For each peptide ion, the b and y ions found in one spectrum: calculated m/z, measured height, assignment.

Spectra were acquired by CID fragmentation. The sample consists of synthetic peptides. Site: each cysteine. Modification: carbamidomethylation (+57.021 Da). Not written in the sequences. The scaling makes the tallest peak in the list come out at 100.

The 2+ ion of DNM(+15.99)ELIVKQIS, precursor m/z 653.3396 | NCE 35
219.134 6 y2
347.193 4 y3
377.113 2 b3
475.287 56 y4
480.247 2 b8²⁺
506.155 5 b4
538.805 6 y9²⁺
544.276 58 b9²⁺
574.356 33 y5
595.826 9 y10²⁺
600.818 100 b10²⁺
619.239 15 b5
687.440 17 y6
732.323 24 b6
800.524 8 y7
831.392 49 b7
929.567 4 y8
959.487 11 b8
1076.602 1 y9
1087.545 43 b9

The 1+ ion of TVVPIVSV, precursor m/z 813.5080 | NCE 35
300.192 2 b3
304.187 3 y3
397.245 6 b4
510.329 17 b5
514.324 100 y5
609.397 51 b6
613.392 13 y6
696.429 17 b7

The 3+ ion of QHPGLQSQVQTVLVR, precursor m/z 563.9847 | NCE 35
175.119 4 y1
266.125 4 b2
267.145 1 b5²⁺
274.187 11 y2
294.197 1 y5²⁺
331.174 5 b6²⁺
358.227 12 y6²⁺
374.690 6 b7²⁺
387.271 31 y3
407.761 8 y7²⁺
438.720 39 b8²⁺
471.790 13 y8²⁺
486.340 27 y4
488.254 47 b9²⁺
515.306 11 y9²⁺
533.283 4 b5
552.283 100 b10²⁺
579.336 4 y10²⁺
587.388 60 y5
602.807 19 b11²⁺
635.878 1 y11²⁺
652.341 20 b12²⁺
661.342 9 b6
708.883 16 b13²⁺
712.915 17 y13²⁺
715.446 84 y6
748.374 4 b7
758.418 14 b14²⁺
814.515 26 y7
876.432 9 b8
942.573 3 y8
975.501 6 b9
1029.605 2 y9

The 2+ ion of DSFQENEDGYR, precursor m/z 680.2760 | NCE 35
320.140 3 y5²⁺
338.182 7 y2
350.135 7 b3
395.204 28 y3
478.193 17 b4
505.712 22 y8²⁺
510.231 40 y4
579.247 76 y9²⁺
607.236 38 b5
622.763 6 y10²⁺
639.273 26 y5
721.279 8 b6
753.316 79 y6
850.321 17 b7
882.359 100 y7
965.348 16 b8
1010.417 53 y8
1022.370 4 b9
1157.486 6 y9
1185.433 16 b10